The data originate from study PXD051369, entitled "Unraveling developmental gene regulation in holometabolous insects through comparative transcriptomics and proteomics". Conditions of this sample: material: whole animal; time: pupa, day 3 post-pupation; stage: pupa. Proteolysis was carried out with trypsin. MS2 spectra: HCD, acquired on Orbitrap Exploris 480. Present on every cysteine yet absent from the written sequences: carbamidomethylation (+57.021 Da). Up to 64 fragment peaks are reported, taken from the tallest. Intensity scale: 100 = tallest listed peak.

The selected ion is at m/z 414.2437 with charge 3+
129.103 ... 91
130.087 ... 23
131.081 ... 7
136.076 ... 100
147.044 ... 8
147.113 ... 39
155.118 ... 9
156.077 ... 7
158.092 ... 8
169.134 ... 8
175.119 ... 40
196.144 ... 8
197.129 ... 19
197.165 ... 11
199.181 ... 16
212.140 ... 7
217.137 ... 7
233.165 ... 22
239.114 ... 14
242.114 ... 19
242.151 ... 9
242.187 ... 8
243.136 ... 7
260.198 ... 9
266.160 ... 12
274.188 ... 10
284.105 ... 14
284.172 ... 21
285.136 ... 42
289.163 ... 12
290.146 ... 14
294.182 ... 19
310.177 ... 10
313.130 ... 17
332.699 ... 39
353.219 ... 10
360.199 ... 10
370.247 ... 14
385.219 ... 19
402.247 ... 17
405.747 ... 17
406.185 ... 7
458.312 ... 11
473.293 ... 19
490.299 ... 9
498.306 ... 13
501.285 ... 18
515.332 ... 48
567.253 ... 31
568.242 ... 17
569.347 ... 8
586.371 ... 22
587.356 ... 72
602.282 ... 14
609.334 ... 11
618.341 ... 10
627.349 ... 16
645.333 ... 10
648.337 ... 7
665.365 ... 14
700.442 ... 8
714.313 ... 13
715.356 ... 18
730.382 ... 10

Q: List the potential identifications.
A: KLQMLEITHK 90%

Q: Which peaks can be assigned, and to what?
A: 129.103 (y1-H2O), 130.087 (y1-NH3), 147.113 (y1), 242.187 (b2), 266.160 (y2-H2O), 284.172 (y2), 353.219 (b3-NH3), 370.247 (b3), 385.219 (y3), 473.293 (a4), 498.306 (y4), 501.285 (b4), 609.334 (y5-H2O), 627.349 (y5)

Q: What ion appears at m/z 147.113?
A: At m/z 147.113: y1, corresponding to the last residue (K), charge 1+.

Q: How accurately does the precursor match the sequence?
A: Computed m/z 414.2409, giving +6.7 ppm error.